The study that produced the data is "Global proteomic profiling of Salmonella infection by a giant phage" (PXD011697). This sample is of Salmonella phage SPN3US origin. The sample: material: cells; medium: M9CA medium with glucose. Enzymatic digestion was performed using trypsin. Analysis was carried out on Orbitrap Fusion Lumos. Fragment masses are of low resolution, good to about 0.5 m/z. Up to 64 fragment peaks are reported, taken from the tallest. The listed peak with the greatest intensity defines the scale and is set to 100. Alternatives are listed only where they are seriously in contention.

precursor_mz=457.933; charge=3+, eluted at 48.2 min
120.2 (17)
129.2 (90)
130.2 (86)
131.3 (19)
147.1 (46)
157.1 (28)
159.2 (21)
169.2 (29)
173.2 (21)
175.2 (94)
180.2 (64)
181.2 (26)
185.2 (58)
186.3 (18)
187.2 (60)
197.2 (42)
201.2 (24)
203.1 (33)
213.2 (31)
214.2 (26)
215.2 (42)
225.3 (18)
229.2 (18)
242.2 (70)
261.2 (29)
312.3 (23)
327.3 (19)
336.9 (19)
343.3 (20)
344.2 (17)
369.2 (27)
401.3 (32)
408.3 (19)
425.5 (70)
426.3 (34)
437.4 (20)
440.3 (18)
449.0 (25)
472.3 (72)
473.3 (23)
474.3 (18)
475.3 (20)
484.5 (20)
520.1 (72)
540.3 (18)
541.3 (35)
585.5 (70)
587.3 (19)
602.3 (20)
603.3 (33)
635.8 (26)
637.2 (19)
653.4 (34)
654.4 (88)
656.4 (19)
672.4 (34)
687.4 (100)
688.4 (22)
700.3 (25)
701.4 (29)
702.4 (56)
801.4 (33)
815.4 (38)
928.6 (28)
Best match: TTLQIKPDNTIK
Probability: 99%
Modified residues: none; Calculated monoisotopic mass: 1370.7769 Da; Matched intensity: 27%; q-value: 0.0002; Order not shown by the fragments: L3-Q4, P7-D8, N9-I11
Peak identities: y1 = 147.1, a2 = 175.2, b2 = 203.1, y2-H2O = 242.2, b6++ or y3-H2O = 343.3, y7++ = 408.3, b8-H2O++ = 440.3, y4 = 475.3, b5-NH3 = 540.3, y10++ = 585.5, y11++ = 635.8, y6 = 687.4, y6 M+1 = 688.4, y7 = 815.4, y8 = 928.6